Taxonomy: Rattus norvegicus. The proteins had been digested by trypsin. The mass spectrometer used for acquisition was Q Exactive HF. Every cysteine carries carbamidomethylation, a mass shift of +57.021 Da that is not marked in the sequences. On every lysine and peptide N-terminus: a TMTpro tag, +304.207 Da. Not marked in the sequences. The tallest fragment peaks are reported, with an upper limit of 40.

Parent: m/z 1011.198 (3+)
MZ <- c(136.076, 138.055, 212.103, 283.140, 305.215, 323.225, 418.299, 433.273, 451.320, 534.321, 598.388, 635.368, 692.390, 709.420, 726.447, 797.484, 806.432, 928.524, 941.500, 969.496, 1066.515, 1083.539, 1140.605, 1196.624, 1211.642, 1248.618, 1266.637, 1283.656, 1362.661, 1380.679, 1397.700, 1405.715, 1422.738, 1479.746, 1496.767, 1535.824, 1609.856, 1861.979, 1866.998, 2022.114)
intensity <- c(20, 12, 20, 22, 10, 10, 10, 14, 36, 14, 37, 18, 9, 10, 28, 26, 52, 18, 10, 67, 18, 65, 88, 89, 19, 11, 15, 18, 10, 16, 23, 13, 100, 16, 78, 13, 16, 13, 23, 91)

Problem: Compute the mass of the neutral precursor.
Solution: Result 3030.572 Da; calc: (m/z − 1.00728) × 3.

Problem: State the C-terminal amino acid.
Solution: That is lysine (K).

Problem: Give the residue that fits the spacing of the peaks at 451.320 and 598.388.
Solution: Subtraction gives 147.068, which matches the residue mass of phenylalanine (F) (147.068).

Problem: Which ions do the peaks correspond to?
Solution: 451.320 y1 | 598.388 y2 | 726.447 y3 | 797.484 y4 | 928.524 y5 | 1140.605 y7 | 1211.642 y8 | 1422.738 y10 | 1535.824 y11 | 433.273 b1 | 534.321 b2 | 635.368 b3 | 692.390 b4 | 806.432 b5 | 969.496 b6 | 1083.539 b7 | 1196.624 b8 | 1283.656 b9 | 1397.700 b10 | 1496.767 b11 | 1609.856 b12 | 709.420 y3-NH3 | 1405.715 y10-NH3 | 1066.515 b7-NH3 | 1266.637 b9-NH3 | 1380.679 b10-NH3 | 1479.746 b11-NH3 | 941.500 a6 | 212.103 int. PN | 283.140 int. PNA | 136.076 imm. Y | 305.215 intact tag

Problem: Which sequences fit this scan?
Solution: QTTGNYNLSNVLPNAPDMAQFK
Confidence: almost certain

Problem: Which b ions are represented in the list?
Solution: b1, b2, b3, b4, b5, b6, b7, b8, b9, b10, b11 and b12.